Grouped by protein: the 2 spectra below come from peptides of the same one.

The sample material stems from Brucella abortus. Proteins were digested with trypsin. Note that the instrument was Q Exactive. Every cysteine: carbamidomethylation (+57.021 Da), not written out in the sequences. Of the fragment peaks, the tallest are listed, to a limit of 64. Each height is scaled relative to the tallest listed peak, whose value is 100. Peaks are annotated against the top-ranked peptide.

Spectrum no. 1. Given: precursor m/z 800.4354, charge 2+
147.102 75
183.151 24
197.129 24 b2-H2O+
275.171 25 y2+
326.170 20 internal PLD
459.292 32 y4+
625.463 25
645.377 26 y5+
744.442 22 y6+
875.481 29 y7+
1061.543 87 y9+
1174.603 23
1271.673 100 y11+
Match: ITNPLDAMVWALQK, 0.99

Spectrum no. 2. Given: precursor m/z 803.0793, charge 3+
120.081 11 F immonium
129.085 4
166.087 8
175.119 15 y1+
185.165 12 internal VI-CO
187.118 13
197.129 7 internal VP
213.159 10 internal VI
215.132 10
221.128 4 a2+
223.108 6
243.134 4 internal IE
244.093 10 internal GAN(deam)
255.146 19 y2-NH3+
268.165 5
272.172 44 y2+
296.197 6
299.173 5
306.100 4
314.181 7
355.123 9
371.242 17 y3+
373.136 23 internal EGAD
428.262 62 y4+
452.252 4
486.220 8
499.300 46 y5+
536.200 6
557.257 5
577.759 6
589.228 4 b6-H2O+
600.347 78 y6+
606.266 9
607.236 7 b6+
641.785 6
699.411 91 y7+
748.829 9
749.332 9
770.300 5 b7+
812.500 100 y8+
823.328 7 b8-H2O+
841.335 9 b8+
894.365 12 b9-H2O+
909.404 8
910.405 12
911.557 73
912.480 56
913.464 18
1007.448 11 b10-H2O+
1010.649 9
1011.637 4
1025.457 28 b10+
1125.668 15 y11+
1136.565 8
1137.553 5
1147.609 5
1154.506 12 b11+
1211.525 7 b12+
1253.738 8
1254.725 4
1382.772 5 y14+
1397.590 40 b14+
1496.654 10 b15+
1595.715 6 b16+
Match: FTGAN(deam)DYAAIEGADVVIVTAGVPR, 0.90

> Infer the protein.
Malate dehydrogenase (mdh, Q57AX1).

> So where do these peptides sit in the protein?
FTGANDYAAIEGADVVIVTAGVPR (60-83), ITNPLDAMVWALQK (119-132).

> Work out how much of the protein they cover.
Sequence coverage is 12% (38 of 320 residues).